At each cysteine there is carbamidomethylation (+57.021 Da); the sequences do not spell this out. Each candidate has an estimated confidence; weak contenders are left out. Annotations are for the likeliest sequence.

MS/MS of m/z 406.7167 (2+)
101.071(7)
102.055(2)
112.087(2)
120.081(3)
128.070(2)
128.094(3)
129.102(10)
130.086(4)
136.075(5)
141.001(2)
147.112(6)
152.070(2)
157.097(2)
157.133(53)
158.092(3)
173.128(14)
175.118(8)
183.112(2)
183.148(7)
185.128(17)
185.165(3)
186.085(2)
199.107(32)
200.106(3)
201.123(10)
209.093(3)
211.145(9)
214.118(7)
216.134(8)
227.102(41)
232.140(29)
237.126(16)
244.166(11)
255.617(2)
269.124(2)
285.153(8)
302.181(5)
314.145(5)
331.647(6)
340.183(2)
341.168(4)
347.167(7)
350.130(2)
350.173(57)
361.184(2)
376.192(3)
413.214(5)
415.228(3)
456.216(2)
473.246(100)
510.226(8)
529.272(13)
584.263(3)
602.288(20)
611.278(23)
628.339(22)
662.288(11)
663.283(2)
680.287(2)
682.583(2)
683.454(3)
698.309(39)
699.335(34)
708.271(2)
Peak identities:
- y1 +R, 175.12
- y3 +SN, 376.19
- y4 +P, 473.25
- y4++, 237.13
- y5 +E, 602.29
- y6 +P, 699.34
- y6++, 350.17
- b2 +IP, 211.15
- b3 +E, 340.18
- y1-NH3, 158.09
- y4-NH3, 456.22
- y6-H2O++, 341.17
- a2, 183.15
- immonium E, 102.06
- immonium R-NH3, 112.09
Rank 1: IPEPSNR
Estimated probability: 98%
Mods: none | Formula: C34H57N11O12 | Monoisotopic mass: 811.4188 Da | Share of listed intensity explained: 37% | Protein: Ubiquitin carboxyl-terminal hydrolase (AXG93_2381s1230, A0A176VP45) | Residues: 19-25 | Precursor neutral mass: 811.419 Da | Residues whose order the peaks leave open: S5-N6

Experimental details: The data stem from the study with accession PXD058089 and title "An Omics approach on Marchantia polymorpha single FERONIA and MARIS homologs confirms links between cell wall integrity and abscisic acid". Material from Marchantia polymorpha was analysed. The sample: run type: fraction series; material: thallus with rhizoids; pooled conditions: Tak-1, Tak-2, Mpfer-1, Mpmri-1; extract: strong cation exchange fractionation; fraction: SCX fraction 5. Digested with trypsin. Which instrument and fragmentation? Q Exactive Plus and HCD.